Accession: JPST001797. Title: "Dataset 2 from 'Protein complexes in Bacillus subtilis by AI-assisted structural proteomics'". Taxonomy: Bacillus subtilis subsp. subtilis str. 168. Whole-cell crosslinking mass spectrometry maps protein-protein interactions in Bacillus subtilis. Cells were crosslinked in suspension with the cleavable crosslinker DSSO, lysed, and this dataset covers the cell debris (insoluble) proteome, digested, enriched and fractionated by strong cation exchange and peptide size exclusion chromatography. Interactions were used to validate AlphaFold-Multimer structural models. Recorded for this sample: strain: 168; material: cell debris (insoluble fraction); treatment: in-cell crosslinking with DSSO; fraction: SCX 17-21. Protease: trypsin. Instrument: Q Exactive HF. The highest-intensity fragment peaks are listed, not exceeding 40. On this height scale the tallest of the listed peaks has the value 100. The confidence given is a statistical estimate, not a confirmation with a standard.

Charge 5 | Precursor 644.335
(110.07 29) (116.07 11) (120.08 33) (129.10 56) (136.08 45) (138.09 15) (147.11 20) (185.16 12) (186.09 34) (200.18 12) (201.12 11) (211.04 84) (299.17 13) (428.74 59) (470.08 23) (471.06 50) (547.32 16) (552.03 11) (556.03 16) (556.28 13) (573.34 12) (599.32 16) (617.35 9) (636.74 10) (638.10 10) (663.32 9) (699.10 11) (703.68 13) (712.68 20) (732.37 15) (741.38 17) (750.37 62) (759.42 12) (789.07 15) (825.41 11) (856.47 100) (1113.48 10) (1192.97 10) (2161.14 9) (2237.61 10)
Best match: ANLKPGDEVVITYM(ox)EHHANIIPWQQAVK
Certainty: 90%
Modified residues: oxidation on M14 | Formula: C145H225N39O42S | Theoretical neutral mass: 3216.6390 Da | Matched intensity: 52% | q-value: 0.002 | Source protein: Cysteine desulfurase SufS (sufS, O32164) | Location: 106-133 | Protein's organism: Bacillus subtilis
Peak annotations:
147.11  y1
573.34  y5
759.42  y6
856.47  y7
428.74  y7²⁺
732.37  y18³⁺
186.09  b2
299.17  b3
825.41  b8
712.68  b19³⁺
750.37  b20³⁺
129.10  y1-H2O
110.07  H immonium
136.08  Y immonium